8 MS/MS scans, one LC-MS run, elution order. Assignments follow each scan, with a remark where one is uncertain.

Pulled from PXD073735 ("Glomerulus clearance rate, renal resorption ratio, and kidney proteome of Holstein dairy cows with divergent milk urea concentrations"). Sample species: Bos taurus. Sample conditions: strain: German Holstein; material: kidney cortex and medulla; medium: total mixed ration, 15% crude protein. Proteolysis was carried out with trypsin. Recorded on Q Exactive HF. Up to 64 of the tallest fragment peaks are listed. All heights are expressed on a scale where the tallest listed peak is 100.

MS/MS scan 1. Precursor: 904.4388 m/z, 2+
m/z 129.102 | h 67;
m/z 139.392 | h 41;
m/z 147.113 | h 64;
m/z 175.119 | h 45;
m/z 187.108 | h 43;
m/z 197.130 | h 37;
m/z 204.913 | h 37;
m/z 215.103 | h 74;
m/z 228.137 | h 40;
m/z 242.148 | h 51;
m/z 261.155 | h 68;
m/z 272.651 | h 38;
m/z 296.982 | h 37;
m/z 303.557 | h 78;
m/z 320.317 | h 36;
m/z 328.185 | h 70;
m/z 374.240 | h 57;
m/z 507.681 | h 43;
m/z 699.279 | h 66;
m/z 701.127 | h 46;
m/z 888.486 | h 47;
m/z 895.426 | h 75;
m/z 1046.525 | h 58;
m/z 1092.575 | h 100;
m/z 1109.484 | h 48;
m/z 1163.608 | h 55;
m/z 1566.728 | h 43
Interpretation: QLC[Propionamide]DNAGFDATNILNK - highly likely
Backbone bonds with an ion: 7 of 15
Organism: Bos taurus
Order not shown by the fragments: Q1-L2, C3-N5, G7-F8, D9-I13
Ion assignments: y1-H2O at 129.102, y1 at 147.113, internal NI at 228.137, b2 at 242.148, y2 at 261.155, y3 at 374.240, b6-NH3 at 699.279, y8 at 888.486, precursor-H2O 2+ at 895.426, y10 at 1092.575, y11 at 1163.608, y14 at 1566.728

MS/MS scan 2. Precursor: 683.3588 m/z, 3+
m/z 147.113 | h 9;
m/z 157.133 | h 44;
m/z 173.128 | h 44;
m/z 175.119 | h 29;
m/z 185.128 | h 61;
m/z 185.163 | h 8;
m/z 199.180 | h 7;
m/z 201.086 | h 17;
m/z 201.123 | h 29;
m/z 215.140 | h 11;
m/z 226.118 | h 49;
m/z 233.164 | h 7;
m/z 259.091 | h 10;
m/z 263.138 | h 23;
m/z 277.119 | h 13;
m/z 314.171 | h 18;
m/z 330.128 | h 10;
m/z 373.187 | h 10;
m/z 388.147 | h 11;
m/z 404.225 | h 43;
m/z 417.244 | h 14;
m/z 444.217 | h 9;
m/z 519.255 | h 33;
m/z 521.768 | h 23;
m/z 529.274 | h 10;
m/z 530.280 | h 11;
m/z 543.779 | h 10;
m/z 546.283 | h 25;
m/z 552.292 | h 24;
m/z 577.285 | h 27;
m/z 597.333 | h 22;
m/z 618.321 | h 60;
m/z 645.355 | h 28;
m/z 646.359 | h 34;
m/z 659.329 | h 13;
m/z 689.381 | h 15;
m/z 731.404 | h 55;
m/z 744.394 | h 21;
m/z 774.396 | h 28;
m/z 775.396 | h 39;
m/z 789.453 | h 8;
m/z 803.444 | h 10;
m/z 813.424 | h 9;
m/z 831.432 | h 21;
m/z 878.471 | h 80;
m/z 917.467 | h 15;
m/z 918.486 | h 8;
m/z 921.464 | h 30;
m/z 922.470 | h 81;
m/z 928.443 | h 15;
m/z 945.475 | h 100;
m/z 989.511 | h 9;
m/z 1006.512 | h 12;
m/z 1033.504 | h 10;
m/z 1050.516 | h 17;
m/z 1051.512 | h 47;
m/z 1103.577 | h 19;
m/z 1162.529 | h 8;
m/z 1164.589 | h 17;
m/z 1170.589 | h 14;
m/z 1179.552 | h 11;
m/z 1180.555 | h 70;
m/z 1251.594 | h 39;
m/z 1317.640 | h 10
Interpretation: RPTELFSNPQFIVDGATR - almost certain
Backbone bonds with an ion: 11 of 17
Organism: Bos taurus
Order not shown by the fragments: R1-L5, G15-T17
Ion assignments: y1 at 175.119, internal PQ at 226.118, internal PQF at 373.187, y4 at 404.225, y5 at 519.255, b9 2+ at 521.768, y10-NH3 2+ at 543.779, y10 2+ at 552.292, b10-NH3 2+ at 577.285, b5 at 597.333, y6 at 618.321, b11 2+ at 659.329, y7 at 731.404, b6 at 744.394, y14-NH3 2+ at 774.396, b7-H2O at 813.424, b7 at 831.432, y8 at 878.471, b8-NH3 at 928.443, b8 at 945.475, y9-NH3 at 989.511, y9 at 1006.512, y10 at 1103.577, b10 at 1170.589, b11 at 1317.640
Likely co-fragmented peptide: IAEEFEVELER, charge 2, m/z 682.34; its peaks: b2 at 185.128, b3 at 314.171, y3 at 417.244, y4 at 546.283, y5 at 645.355, y7 at 921.464, y9 at 1179.552

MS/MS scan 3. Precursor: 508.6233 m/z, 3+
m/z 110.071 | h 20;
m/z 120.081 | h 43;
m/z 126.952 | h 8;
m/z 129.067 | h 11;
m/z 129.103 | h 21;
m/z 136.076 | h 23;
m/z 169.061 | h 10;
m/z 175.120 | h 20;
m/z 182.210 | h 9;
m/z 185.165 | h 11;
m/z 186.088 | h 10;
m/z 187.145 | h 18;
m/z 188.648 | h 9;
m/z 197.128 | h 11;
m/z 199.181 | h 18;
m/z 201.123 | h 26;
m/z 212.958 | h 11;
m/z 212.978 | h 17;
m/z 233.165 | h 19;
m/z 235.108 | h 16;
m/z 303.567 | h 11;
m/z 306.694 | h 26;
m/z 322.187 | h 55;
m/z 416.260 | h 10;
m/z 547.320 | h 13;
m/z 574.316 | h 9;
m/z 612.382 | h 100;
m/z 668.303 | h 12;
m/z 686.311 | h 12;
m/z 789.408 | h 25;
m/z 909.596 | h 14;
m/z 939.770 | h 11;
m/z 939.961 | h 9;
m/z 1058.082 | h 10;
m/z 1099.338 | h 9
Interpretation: GQSADGVAIIPVLQR - highly likely
Backbone bonds with an ion: 6 of 14
Organism: Bos taurus
Order not shown by the fragments: G1-Q2, S3-V7, P11-V12, L13-Q14
Ion assignments: b2-NH3 at 169.061, y1 at 175.120, b2 at 186.088, y5 2+ at 306.694, y3 at 416.260, y5 at 612.382, b8-H2O at 668.303, b8 at 686.311, y8 at 909.596

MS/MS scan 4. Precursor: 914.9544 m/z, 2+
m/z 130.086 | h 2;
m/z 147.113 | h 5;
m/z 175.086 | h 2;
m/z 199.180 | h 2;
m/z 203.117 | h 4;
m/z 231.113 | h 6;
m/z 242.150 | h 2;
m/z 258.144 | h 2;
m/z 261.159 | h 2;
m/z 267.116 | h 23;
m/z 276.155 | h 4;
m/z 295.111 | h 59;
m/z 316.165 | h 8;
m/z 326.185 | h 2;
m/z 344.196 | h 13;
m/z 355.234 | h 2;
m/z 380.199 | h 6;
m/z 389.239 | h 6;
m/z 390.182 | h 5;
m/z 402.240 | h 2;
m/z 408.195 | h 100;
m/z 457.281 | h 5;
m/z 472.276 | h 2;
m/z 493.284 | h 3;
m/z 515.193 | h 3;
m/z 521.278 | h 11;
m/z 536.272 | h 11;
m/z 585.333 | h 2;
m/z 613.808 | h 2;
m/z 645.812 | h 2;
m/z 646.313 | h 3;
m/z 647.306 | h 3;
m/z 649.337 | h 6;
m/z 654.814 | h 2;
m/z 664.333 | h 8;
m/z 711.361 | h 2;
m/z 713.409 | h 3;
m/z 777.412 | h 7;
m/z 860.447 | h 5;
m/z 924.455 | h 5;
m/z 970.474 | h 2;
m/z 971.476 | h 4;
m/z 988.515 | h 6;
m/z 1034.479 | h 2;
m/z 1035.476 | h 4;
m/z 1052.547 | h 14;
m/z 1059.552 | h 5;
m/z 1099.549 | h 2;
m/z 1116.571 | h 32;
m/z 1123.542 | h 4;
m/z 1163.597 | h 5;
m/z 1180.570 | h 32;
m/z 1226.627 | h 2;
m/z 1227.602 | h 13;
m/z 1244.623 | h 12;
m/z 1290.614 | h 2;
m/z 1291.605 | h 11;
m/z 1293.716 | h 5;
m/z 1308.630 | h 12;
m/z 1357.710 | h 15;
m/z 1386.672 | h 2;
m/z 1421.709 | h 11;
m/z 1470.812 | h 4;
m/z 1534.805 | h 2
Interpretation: M[Oxidation]LHLQGPQMLQM[Oxidation]LEK - about even or MLHLQGPQM[Oxidation]LQM[Oxidation]LEK - about even
Ion assignments, taking the likeliest candidate: y1-NH3 at 130.086, y1 at 147.113, y2-H2O at 258.144, y2 at 276.155, y3 at 389.239, y4-CH4SO at 472.276, y4 at 536.272, y5-NH3 at 647.306, y5 at 664.333, y6 at 777.412, b9-NH3 at 1035.476

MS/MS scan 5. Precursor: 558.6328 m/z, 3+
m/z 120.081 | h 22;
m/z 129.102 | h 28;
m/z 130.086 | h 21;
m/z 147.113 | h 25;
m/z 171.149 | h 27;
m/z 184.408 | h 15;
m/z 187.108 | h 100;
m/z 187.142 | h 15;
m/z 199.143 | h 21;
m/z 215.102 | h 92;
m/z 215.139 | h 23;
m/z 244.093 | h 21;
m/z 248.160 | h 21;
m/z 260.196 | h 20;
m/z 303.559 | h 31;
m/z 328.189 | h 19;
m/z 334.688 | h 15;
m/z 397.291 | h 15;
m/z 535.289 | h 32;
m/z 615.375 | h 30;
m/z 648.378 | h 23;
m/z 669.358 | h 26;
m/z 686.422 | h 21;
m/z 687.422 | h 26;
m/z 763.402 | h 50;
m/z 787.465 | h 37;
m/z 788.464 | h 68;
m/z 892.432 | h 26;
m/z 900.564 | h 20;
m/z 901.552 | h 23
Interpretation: VVNEINIEDLC[Propionamide]LTK - almost certain
Backbone bonds with an ion: 7 of 13
Organism: Bos taurus
Order not shown by the fragments: N3-N6, I7-E8, C11-L12
Ion assignments: y1-H2O at 129.102, y1-NH3 at 130.086, y1 at 147.113, a2 at 171.149, b2 at 199.143, y2 at 248.160, y4 at 535.289, y5 at 648.378, b6 at 669.358, y6 at 763.402

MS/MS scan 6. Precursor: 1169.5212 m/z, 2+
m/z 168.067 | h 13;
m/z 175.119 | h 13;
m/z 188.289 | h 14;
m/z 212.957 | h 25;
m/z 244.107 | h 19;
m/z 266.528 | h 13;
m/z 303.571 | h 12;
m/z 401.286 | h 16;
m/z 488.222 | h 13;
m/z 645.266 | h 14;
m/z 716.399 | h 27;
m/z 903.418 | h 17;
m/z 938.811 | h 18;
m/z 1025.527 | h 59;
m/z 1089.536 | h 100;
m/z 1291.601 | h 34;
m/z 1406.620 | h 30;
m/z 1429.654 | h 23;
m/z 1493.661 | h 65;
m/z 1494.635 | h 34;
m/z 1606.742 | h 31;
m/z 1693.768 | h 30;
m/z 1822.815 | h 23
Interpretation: GWSGQESLSDSDPEM[Oxidation]WELLR - almost certain
Backbone bonds with an ion: 11 of 19
Organism: Bos taurus
Order not shown by the fragments: G1-W2, S3-Q5, S11-D12, P13-M15, W16-E17
Ion assignments: y1 at 175.119, b2 at 244.107, y3 at 401.286, b6 at 645.266, y5 at 716.399, y8 at 1089.536, y10 at 1291.601, y11 at 1406.620, y12-CH4SO at 1429.654, y12 at 1493.661, y13 at 1606.742, y14 at 1693.768, y15 at 1822.815

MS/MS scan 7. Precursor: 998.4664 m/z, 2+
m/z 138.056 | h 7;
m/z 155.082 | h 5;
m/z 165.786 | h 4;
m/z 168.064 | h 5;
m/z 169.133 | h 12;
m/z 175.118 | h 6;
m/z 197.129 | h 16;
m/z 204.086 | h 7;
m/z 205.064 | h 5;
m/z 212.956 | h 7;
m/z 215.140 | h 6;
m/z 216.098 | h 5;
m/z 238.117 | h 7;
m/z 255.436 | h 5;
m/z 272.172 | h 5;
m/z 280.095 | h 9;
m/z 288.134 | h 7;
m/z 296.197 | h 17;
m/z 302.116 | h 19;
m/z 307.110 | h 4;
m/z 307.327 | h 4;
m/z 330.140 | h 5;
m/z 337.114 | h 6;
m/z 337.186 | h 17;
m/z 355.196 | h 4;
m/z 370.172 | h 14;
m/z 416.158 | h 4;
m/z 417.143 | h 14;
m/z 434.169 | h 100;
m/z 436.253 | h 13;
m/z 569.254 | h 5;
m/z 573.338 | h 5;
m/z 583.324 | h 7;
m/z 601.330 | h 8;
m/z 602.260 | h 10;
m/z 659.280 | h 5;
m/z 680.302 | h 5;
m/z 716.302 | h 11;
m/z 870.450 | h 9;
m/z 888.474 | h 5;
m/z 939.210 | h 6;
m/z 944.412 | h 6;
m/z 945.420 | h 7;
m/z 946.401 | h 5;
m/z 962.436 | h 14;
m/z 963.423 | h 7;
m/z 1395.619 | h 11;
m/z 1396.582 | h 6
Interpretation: FSAPVVPSSFNFGGPAPGM[Oxidation]N - highly likely
Backbone bonds with an ion: 7 of 19
Organism: Bos taurus
Order not shown by the fragments: F1-V6, P7-F12, P15-A16, M19-N20
Ion assignments: internal GP at 155.082, internal PV-CO at 169.133, internal PV at 197.129, internal GM[Oxidation] at 205.064, y2-CH4SO at 216.098, y2 at 280.095, b3-H2O at 288.134, internal PVV at 296.197, internal PGM[Oxidation] at 302.116, y3 at 337.114, internal SAPV at 355.196, y4-CH4SO at 370.172, y4-H2O at 416.158, y4-NH3 at 417.143, y4 at 434.169, a6 at 573.338, b6-H2O at 583.324, b6 at 601.330, y6 at 602.260, y7 at 659.280, internal PSSFNF at 680.302, y8 at 716.302

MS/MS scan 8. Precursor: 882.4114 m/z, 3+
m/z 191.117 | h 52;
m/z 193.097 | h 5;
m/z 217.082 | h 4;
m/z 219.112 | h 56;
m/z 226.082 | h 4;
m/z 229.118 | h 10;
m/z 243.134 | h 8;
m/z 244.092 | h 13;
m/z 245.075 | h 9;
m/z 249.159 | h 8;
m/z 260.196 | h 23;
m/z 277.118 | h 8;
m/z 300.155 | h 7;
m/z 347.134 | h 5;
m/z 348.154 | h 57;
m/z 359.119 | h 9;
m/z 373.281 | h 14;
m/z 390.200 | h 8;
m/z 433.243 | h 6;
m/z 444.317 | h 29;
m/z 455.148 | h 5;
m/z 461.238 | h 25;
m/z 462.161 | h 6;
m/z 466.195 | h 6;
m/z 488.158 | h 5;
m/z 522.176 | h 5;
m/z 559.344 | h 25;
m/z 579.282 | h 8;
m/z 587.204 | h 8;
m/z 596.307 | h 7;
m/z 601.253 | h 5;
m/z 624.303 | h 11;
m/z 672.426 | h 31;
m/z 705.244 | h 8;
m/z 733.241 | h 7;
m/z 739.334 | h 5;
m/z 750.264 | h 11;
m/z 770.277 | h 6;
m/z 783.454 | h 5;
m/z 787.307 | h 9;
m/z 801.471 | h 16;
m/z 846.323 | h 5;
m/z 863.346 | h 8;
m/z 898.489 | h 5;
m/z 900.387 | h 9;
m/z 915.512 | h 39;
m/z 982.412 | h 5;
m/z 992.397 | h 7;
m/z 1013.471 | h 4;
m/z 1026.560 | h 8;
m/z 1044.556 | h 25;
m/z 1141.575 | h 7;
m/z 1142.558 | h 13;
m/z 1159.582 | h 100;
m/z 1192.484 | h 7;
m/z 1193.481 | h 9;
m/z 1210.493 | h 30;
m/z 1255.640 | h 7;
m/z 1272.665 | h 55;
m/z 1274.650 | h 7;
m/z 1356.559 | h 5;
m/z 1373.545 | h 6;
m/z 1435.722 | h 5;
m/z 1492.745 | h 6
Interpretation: AFELYDQDGNGYIDENELDALLK - almost certain
Backbone bonds with an ion: 18 of 22
Organism: Bos taurus
Order not shown by the fragments: A1-F2, Q7-D8, G9-N10, L22-K23
Ion assignments: a2 at 191.117, internal DE-CO at 217.082, b2 at 219.112, internal ID at 229.118, internal EL at 243.134, internal DQ at 244.092, internal DE at 245.075, y2 at 260.196, internal FE at 277.118, internal LDA at 300.155, b3 at 348.154, internal DQD at 359.119, y3 at 373.281, internal FEL at 390.200, a4 at 433.243, y4 at 444.317, b4 at 461.238, internal DENE at 488.158, y5 at 559.344, a5 at 596.307, b5 at 624.303, y6 at 672.426, b6 at 739.334, y7-H2O at 783.454, y7 at 801.471, y8-NH3 at 898.489, y8 at 915.512, b8 at 982.412, y9 at 1044.556, y10-H2O at 1141.575, y10-NH3 at 1142.558, y10 at 1159.582, b11-H2O at 1192.484, b11-NH3 at 1193.481, b11 at 1210.493, y11-NH3 at 1255.640, y11 at 1272.665, y12 at 1435.722, y13 at 1492.745